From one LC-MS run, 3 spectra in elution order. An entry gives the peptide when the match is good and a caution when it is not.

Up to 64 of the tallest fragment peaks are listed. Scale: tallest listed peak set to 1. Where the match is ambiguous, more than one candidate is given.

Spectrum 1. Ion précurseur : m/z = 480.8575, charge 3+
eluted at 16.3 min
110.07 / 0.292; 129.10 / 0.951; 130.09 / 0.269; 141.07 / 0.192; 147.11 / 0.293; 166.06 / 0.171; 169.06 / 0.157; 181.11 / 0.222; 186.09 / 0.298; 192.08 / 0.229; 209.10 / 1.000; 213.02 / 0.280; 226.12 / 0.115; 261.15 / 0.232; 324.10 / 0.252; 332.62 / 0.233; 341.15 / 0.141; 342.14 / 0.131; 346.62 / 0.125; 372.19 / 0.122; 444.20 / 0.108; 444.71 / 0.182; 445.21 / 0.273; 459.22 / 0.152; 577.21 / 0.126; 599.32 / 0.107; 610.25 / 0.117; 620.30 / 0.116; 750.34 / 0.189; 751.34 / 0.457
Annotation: none
Top hit: none found

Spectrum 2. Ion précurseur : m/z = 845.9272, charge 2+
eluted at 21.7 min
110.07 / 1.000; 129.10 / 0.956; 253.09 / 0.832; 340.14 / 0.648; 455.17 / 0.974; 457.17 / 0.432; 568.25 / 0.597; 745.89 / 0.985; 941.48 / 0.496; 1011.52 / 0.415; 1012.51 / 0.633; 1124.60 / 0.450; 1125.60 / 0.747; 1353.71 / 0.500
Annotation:
  340.14 b3
  455.17 b4
  568.25 b5
  129.10 y1-H2O
  110.07 imm(H)
Top hit: AMHDIIASDTFDKVK, 0.60

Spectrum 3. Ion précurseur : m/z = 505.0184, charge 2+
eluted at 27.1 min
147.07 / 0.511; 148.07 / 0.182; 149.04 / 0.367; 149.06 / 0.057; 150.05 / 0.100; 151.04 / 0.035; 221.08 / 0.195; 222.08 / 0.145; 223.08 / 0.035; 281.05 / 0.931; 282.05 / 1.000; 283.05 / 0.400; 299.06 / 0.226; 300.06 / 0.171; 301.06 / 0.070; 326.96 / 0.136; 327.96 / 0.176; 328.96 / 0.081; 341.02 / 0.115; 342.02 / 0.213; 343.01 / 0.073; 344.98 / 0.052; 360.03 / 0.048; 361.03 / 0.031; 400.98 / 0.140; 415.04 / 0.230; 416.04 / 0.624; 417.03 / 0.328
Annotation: none
Top hit: unidentified

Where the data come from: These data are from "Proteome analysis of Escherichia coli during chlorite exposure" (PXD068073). In terms of species, the sample is from Escherichia coli. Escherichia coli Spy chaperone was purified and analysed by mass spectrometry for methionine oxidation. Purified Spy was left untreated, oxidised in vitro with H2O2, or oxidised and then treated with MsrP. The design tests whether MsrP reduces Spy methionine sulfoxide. Purified Spy bands digested with trypsin (SP3), SPE cleanup, 20 ng peptides; Vanquish Neo nanoLC, AuroraXT C18 column, 35 min gradient, Orbitrap Astral DDA. Enzyme: trypsin. Mass spectrometer: Orbitrap Astral.